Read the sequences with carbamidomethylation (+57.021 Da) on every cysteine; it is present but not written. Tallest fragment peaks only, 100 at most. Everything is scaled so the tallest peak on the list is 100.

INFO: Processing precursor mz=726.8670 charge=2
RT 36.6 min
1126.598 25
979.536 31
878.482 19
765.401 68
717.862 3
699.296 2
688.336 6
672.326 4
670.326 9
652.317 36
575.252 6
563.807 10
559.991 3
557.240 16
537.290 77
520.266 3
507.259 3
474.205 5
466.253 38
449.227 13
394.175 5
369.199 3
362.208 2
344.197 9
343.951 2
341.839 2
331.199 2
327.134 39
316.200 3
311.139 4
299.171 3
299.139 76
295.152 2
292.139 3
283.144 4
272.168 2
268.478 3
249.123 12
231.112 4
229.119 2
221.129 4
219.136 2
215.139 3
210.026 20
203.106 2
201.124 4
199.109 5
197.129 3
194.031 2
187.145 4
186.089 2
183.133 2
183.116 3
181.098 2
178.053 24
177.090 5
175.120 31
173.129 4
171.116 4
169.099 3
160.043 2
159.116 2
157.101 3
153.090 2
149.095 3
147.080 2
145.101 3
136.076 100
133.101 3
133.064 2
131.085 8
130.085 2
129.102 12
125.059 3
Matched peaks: 175.12 [y1], 369.20 [y3], 466.25 [y4], 537.29 [y5], 652.32 [y6], 765.40 [y7], 878.48 [y8], 979.54 [y9], 1126.60 [y10], 563.81 [y10^2+], 327.13 [b2], 474.21 [b3], 575.25 [b4], 688.34 [b5], 295.15 [y2-NH3], 449.23 [y4-NH3], 520.27 [y5-NH3], 557.24 [b4-H2O], 670.33 [b5-H2O], 299.14 [a2], 717.86 [prec-H2O^2+], 169.10 [int AP], 187.15 [int TI-CO], 197.13 [int TI-H2O], 201.12 [int ID-CO], 215.14 [int TI], 221.13 [int FT-CO], 229.12 [int ID], 231.11 [int FT-H2O], 249.12 [int FT], 283.14 [int YF-CO], 292.14 [int PGH], 311.14 [int YF], 344.20 [int FTI-H2O], 362.21 [int FTI], 136.08 [Y immonium]
Interpretation: YYFTIIDAPGHR (99%)
Calculated monoisotopic mass: 1451.7197 Da | Intensity explained: 81% | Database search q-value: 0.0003 | Precursor neutral mass: 1451.719 Da

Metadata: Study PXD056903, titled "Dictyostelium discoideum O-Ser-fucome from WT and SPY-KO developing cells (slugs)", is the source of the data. This sample is of Dictyostelium discoideum origin. Proteolysis was carried out with trypsin. Fragment spectra were generated by HCD and measured on Q Exactive Plus.